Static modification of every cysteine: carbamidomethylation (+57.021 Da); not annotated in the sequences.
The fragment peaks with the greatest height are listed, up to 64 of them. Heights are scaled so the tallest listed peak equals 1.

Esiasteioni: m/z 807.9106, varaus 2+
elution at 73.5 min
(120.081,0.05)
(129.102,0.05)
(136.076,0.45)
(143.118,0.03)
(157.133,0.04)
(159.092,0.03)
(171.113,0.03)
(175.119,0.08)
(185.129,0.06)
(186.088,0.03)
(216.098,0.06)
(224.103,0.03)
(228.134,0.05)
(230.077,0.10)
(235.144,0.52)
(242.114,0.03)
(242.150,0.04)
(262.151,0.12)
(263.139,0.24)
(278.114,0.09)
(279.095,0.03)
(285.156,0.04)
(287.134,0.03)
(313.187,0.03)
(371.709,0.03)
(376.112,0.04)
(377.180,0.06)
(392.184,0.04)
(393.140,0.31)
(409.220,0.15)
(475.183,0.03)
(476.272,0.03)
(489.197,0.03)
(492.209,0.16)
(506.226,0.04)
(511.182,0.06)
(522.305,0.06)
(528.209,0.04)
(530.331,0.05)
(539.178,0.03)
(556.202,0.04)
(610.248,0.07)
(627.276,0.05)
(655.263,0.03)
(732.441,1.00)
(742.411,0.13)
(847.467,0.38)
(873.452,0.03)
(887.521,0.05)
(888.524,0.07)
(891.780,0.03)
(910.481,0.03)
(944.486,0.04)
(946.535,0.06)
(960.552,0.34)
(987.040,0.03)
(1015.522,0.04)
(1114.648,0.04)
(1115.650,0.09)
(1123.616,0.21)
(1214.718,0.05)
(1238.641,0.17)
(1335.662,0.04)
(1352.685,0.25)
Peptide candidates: {"VYNDYLDPLLFSR": "near certain, 99%"}
PTMs: none; Share of listed intensity explained: 74%; Bonds covered: 10 of 12; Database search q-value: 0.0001; Protein match: NodB homology domain-containing protein (PSYICH_LOCUS761, A0A9P0G6C4); Residues: 66-78; Order not shown by the fragments: V1-Y2, P8-L9
Identified fragments:
imm. F	120.081
imm. Y	136.076
y(1)	175.119
internal ND	230.077
a(2)	235.144
y(2)	262.151
b(2)	263.139
internal YN	278.114
internal DY	279.095
b(3)	377.180
internal DYL	392.184
internal YND	393.140
y(3)	409.220
b(4)-NH3	475.183
b(4)	492.209
internal NDYL	506.226
y(4)	522.305
internal YNDY	556.202
y(6)	732.441
y(7)	847.467
y(8)	960.552
y(9)	1123.616
y(10)	1238.641
b(11)-H2O	1335.662
y(11)	1352.685

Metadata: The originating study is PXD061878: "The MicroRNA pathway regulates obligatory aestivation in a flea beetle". Taxonomy: Psylliodes chrysocephalus. Conditions of this sample: material: whole body, adult females (pool of 4). Enzymatic digestion was performed using trypsin. Fragmentation was carried out by HCD, with Q Exactive as the instrument.